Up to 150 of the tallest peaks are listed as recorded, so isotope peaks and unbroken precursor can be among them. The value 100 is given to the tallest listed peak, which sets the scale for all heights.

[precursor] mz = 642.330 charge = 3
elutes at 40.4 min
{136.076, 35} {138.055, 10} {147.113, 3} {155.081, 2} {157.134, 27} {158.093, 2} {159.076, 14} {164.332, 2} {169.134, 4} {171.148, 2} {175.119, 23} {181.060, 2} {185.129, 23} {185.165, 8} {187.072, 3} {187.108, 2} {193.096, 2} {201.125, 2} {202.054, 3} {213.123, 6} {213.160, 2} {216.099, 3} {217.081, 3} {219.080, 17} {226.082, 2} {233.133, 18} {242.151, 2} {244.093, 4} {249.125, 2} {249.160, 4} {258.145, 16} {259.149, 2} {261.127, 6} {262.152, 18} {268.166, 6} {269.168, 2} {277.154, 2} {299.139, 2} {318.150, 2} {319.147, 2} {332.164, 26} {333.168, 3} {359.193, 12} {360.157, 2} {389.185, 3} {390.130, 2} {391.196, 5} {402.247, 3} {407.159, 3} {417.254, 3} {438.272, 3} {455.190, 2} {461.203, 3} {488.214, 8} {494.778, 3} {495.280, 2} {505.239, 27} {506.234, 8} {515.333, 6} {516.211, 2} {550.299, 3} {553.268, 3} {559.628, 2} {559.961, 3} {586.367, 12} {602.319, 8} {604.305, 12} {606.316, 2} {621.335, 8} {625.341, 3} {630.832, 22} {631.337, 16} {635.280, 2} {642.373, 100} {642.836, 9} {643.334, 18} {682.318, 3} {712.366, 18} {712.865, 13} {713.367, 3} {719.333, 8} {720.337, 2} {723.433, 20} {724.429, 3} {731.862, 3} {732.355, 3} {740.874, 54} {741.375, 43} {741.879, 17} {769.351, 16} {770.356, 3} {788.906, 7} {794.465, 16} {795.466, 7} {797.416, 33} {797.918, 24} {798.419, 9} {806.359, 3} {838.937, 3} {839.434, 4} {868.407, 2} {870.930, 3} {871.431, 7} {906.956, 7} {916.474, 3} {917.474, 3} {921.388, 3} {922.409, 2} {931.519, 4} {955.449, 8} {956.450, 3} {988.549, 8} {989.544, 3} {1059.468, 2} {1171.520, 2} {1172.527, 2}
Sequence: IAM[Oxidation]LGYGSQGHAHALNLR
Probability correct: 0.99
Formula: C83H133N27O24S
Monoisotopic mass: 1923.9737 Da
Explained intensity: 56%
Bonds covered: 14 of 17
Protein's organism: Paracoccus denitrificans
Order not shown by the fragments: I1-A2, S8-Q9, N16-L17
Peak identities: y1 (175.119); y3 (402.247); y4 (515.333); y5 (586.367); y6 (723.433); y7 (794.465); y8 (931.519); y9 (988.549); y9^2 (494.778); y11^2 (602.319); y12^2 (630.832); y13^2 (712.366); y14^2 (740.874); y15^2 (797.416); y16^2 (870.930); b2 (185.129); b3 (332.164); y1-17 (158.093); y14-18^2 (731.862); y14-17^2 (732.355); y15-17^2 (788.906); y16-64^2 (838.937); b3-64 (268.166); b5-64 (438.272); a2 (157.134); internal-SQ (216.099); internal-AM[Oxidation] (219.080); internal-M[Oxidation]L-28 (233.133); internal-M[Oxidation]L (261.127); internal-M[Oxidation]LG (318.150); internal-AM[Oxidation]LG (389.185); internal-LGYG (391.196); immonium Y (136.076); b3-64+i (269.168); b3+i (333.168); y9^2+i (495.280); y12^2+i (631.337); y13^2+i (712.865); y13^2+2i (713.367); y6+i (724.429); y14^2+i (741.375); y14^2+2i (741.879); y7+i (795.466); y15^2+i (797.918); y15^2+2i (798.419); y16-64^2+i (839.434); y9+i (989.544)
Likely also present: QDYVFTSESVSEGHPDK, 3+, precursor 642.29. Ions: y1 (147.113); b2 (244.093); y3 (359.193); b3 (407.159); y6 (682.318); y7 (769.351); y9 (955.449); y11 (1171.520)

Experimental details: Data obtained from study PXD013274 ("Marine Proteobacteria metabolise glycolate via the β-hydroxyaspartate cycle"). The specimen is from Paracoccus denitrificans PD1222. Recorded for this sample: strain: PD1222; material: cells; time: mid-exponential phase; extract: SDS lysate, tryptic peptides (SP3). Digestion was done with trypsin. Instrument for these spectra: Q Exactive.